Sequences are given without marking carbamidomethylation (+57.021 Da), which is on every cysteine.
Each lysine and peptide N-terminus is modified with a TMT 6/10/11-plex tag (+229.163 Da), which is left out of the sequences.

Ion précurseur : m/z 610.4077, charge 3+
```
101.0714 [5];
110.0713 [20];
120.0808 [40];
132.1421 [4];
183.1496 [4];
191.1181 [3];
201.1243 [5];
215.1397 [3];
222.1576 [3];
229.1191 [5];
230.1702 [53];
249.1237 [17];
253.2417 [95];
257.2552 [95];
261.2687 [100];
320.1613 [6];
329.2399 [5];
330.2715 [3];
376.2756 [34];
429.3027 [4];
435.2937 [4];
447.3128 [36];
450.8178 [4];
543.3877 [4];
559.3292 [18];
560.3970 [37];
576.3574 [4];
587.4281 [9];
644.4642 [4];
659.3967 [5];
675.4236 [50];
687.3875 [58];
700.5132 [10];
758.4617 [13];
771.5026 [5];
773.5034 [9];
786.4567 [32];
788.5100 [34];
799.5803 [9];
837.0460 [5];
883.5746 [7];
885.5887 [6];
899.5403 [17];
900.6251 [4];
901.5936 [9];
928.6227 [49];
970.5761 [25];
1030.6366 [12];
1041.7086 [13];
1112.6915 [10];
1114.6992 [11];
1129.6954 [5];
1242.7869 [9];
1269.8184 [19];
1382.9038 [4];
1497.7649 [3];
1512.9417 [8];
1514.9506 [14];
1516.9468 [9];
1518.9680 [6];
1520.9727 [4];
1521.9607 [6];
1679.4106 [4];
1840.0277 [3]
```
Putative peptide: KLVEIIDLAK
Match confidence: 0.99
Other possibilities: nothing close
Theoretical neutral mass: 1828.2006 Da | Error: +0.4 ppm | Explained intensity: 37% | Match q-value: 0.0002 | Taxon: Mytilus galloprovincialis
Peak assignments: 376.2756 (y1), 447.3128 (y2), 560.3970 (y3), 675.4236 (y4), 788.5100 (y5), 901.5936 (y6), 1030.6366 (y7), 1129.6954 (y8), 1242.7869 (y9), 587.4281 (b1), 700.5132 (b2), 799.5803 (b3), 928.6227 (b4), 1041.7086 (b5), 1269.8184 (b7), 1382.9038 (b8), 429.3027 (y2-H2O), 883.5746 (y6-H2O), 900.6251 (a4), 230.1702 (cleaved tag)

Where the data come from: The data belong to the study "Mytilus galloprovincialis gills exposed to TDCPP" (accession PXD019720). The specimen is from Mytilus galloprovincialis. Conditions of this sample: run type: fraction series; material: gills; mixed conditions: control, solvent control (acetone) and TDCPP 10 µg/L at 7 and 28 days; extract: high pH reversed-phase peptide fraction; fraction: fraction 7. Protease: trypsin. The data come from LTQ Orbitrap Elite.